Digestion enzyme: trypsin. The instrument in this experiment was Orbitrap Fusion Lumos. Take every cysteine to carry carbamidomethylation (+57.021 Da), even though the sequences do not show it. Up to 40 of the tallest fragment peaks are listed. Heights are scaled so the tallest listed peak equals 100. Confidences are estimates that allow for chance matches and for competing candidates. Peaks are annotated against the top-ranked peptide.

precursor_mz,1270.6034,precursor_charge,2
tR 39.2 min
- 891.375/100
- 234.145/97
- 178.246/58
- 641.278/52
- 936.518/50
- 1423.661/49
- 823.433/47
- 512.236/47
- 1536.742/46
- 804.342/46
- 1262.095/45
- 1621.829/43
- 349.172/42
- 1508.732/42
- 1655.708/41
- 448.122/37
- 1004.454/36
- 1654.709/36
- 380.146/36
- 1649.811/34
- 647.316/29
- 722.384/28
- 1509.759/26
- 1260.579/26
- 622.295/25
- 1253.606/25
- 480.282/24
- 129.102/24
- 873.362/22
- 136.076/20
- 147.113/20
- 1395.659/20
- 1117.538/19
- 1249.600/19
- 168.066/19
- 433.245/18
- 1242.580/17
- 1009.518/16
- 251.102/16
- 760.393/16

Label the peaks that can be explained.
147.113 (y(1) +K) | 234.145 (y(2) +S) | 349.172 (y(3) +D) | 512.236 (y(4) +Y) | 641.278 (y(5) +E) | 804.342 (y(6) +Y) | 891.375 (y(7) +S) | 1004.454 (y(8) +I) | 1117.538 (y(9) +I) | 647.316 (b(5)) | 760.393 (b(6) +L) | 1423.661 (b(12)) | 1536.742 (b(13) +I) | 1649.811 (b(14) +I) | 129.102 (y(1)-H2O) | 873.362 (y(7)-H2O) | 1242.580 (b(11)-H2O) | 622.295 (b(11)-NH3 2+) | 1395.659 (a(12)) | 1621.829 (a(14)) | 1262.095 (prec-NH3 2+) | 251.102 (internal-SY) | 380.146 (internal-SYE) | 136.076 (immonium Y)

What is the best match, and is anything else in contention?
FVRDELNNNGTYIISYEYDSK
Conf.: 0.99
Lower-ranked matches: n/a

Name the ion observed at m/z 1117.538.
The peak at m/z 1117.538 is assigned to y(9), which represents the last 9 residues (IISYEYDSK), charge 1+.

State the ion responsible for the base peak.
For m/z 891.375, the assignment is y(7): the last 7 residues (SYEYDSK), charge 1+.

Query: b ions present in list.
b5, b6, b12, b13 and b14.